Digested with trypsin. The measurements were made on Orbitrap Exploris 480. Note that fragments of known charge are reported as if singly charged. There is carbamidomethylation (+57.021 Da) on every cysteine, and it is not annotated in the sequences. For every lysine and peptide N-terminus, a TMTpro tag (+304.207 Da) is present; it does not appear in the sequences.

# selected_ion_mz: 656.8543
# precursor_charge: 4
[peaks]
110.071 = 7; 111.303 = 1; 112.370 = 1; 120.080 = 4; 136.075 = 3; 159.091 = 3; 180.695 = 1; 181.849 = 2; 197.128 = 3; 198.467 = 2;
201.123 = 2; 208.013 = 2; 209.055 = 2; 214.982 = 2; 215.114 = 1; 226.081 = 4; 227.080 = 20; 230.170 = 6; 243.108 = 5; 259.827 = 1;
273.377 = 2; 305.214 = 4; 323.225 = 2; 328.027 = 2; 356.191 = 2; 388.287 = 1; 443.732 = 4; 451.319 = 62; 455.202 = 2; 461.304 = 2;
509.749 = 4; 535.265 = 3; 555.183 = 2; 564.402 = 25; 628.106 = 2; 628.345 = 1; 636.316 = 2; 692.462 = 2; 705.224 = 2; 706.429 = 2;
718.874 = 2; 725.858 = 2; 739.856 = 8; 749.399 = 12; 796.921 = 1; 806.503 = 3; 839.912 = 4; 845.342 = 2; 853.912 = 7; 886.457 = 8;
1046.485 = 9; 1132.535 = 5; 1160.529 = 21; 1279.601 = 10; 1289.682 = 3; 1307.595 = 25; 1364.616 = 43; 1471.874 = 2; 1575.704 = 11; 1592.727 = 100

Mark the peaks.
y1 +K	451.319
y2 +I	564.402
y3 +Q	692.462
y4 +N	806.503
b3 +DES	636.316
b4 +L	749.399
b5 +H	886.457
b5^2+	443.732
b6 +C	1046.485
b7 +N	1160.529
b8 +F	1307.595
b9 +G	1364.616
b11 +ID	1592.727
b11-NH3	1575.704
a7	1132.535
a8	1279.601
int. SL	201.123
int. NQ-CO	215.114
int. NQ	243.108
int. INQ	356.191
immonium H	110.071
immonium F	120.080
tag ion	305.214

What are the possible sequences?
DESLHCNFGIDLINQIK (0.99)

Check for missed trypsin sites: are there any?
Zero.

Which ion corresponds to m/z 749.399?
Ion: b4. m/z: 749.399. Corresponds to the first 4 residues (DESL), charge 1+.

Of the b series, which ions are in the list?
b3, b4, b5, b6, b7, b8, b9 and b11.